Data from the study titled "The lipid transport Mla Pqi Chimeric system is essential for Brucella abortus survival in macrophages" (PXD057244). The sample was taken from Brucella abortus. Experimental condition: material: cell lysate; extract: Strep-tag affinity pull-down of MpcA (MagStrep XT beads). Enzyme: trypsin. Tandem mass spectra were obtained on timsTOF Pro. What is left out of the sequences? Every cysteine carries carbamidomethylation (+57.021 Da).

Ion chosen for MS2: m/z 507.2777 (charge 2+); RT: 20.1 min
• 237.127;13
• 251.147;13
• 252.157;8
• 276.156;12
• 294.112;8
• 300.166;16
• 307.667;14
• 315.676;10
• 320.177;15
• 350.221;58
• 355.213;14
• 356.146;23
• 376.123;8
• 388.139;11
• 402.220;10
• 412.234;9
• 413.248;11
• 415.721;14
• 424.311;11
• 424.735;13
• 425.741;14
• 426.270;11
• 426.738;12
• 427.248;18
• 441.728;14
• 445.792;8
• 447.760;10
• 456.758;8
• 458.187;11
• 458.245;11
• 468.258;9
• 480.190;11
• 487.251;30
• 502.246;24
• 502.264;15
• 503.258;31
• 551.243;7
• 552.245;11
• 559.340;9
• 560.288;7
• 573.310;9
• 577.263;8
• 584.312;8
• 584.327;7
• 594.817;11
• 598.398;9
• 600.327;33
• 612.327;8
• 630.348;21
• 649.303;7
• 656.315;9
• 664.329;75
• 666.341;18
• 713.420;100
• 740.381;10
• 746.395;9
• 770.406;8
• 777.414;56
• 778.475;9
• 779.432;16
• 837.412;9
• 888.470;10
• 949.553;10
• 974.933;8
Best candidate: VHILGEM[+15.9949]AK
Reliability: 90%
Modified residues: oxidation on M7
Molecular formula: C44H76N12O13S
Calculated mass: 1012.5376 Da
Error: +3.2 ppm
Cleavages seen: 3 of 8
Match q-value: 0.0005
Source protein: Polyribonucleotide nucleotidyltransferase (pnp, Q57A96)
Position in protein: 533-541
Species: Brucella abortus
Measured neutral mass: 1012.541 Da
Order not fixed by the main ion series: V1-H2, G5-K9
What each peak is:
| m/z | ion |
|---|---|
| 350.221 | b3 |
| 487.251 | y5-CH4SO |
| 551.243 | y5 |
| 664.329 | y6 |
| 713.420 | y7-CH4SO |
| 777.414 | y7 |